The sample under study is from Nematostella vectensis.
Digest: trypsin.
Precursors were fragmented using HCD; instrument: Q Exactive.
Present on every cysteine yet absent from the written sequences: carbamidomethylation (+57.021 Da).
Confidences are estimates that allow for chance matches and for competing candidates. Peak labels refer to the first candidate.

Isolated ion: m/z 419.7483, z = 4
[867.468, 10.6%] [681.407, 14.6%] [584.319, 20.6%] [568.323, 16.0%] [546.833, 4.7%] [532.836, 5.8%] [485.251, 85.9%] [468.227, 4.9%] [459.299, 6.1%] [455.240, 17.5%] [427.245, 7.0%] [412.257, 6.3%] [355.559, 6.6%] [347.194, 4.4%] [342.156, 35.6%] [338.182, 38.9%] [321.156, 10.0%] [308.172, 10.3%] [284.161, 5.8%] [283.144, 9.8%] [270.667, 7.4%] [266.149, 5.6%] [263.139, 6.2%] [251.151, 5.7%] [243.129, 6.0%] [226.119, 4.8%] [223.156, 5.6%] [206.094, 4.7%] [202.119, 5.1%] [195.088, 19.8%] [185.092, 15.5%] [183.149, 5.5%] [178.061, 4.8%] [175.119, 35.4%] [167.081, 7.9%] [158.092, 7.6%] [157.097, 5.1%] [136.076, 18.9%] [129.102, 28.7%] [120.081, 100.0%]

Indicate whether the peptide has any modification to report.
No, there is none to report.

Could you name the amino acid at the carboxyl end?
R (arginine).

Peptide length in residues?
Length: 14 residues.

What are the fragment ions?
mz,ion
175.119,y1 +R
338.182,y2 +Y
485.251,y3 +F
243.129,y3^2+
584.319,y4 +V
867.468,y7 +PSV
342.156,b3 +FGH
455.240,b4 +I
568.323,b5 +I
681.407,b6 +L
546.833,b10^2+
158.092,y1-NH3
321.156,y2-NH3
468.227,y3-NH3
427.245,a4
157.097,internal PS-CO
167.081,internal PS-H2O
185.092,internal PS
195.088,internal GH
223.156,internal HI-CO
251.151,internal HI
266.149,internal PSV-H2O
284.161,internal PSV
308.172,internal GHI
412.257,internal KPSV
120.081,immonium F
136.076,immonium Y

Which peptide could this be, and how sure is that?
FGHIILKPSVVFYR (secure, 99%)

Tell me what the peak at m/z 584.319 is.
The signal at m/z 584.319 is annotated y4: the last 4 residues (VFYR), charge 1+.

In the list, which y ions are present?
y1, y2, y3, y4 and y7.

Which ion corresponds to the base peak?
The peak at m/z 120.081 is immonium F: the immonium ion of phenylalanine.

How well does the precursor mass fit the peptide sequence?
Expected m/z 419.7475; deviation +1.9 ppm.